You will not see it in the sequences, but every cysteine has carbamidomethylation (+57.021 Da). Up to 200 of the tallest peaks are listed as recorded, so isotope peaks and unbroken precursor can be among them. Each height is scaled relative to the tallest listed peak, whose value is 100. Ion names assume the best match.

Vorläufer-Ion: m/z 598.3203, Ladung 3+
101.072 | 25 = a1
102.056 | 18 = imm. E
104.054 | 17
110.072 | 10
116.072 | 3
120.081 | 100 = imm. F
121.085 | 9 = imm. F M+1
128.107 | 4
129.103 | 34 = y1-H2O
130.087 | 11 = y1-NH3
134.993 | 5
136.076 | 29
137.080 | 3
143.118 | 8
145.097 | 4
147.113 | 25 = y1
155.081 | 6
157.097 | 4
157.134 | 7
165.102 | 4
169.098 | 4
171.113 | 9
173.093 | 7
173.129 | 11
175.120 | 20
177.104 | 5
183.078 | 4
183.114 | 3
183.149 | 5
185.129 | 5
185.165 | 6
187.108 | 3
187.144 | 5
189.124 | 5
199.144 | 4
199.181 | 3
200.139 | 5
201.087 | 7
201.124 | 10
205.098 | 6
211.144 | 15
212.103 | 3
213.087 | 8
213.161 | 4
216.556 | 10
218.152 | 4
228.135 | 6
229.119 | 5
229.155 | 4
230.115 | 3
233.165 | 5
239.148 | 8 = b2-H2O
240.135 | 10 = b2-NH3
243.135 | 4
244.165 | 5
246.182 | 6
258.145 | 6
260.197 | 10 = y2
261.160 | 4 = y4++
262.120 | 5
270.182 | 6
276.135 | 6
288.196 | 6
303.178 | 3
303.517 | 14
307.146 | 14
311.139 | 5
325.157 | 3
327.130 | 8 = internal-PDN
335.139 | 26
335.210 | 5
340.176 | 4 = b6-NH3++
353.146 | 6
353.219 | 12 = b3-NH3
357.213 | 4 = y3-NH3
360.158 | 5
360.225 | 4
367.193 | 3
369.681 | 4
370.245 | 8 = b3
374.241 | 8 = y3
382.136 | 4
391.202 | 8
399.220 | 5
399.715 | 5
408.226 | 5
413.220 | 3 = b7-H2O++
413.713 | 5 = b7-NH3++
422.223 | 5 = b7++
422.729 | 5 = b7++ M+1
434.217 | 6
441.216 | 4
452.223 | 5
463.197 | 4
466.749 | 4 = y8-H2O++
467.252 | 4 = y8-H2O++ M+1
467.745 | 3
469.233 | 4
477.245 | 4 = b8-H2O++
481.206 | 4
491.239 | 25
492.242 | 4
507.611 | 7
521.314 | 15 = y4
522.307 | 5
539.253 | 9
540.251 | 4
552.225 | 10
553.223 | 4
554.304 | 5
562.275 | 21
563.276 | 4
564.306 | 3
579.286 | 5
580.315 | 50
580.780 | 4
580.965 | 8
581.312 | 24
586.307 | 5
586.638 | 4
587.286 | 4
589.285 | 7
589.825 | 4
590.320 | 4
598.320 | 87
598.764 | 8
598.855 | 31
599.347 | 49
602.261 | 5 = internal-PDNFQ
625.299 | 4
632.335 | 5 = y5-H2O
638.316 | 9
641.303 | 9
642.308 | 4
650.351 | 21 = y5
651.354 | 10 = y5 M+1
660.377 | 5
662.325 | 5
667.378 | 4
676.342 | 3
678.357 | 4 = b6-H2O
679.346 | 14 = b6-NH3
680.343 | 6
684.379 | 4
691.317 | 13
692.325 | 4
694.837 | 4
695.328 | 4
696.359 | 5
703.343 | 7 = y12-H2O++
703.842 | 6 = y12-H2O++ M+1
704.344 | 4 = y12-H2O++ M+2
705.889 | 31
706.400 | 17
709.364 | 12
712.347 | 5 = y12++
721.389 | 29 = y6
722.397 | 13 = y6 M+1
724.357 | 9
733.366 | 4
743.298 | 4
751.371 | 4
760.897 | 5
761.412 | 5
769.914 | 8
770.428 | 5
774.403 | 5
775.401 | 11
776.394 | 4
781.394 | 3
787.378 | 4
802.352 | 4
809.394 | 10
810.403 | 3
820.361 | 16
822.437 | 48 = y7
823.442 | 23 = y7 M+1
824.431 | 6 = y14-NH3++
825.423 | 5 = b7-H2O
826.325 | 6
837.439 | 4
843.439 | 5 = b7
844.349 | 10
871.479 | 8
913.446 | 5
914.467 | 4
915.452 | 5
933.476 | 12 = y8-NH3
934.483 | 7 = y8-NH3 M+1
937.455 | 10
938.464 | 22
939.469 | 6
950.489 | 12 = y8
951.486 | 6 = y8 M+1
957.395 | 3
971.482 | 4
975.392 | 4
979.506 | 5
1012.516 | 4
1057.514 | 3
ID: QKLPDNFQTAEFNLK
Confidence: 0.90
Monoisotopic mass: 1791.9155 Da; Precursor error: +13.1 ppm; Precursor neutral mass: 1791.939 Da
Probably co-isolated: EHDVFDTMEEAGMQR (3+, m/z 598.92): y1 175.120, y2 303.178, b3 382.136, y3 434.217, b4 481.206, y4 491.239, y5 562.275, y6 691.317, b6 743.298, y7 820.361, b7 844.349, b8 975.392

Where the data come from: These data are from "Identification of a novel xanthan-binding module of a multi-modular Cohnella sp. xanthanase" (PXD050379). Sampled organism(s): Cohnella sp. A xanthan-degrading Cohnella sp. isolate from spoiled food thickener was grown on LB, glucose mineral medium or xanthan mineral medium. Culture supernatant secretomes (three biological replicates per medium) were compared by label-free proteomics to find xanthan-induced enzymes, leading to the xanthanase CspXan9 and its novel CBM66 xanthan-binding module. Conditions of this sample: strain: 56 VKM B-36720; genome: JAZDQE000000000; material: culture supernatant (secretome); extract: in-gel tryptic digest. Digestion was done with trypsin. Acquisition details: instrument Q Exactive HF, fragmentation HCD.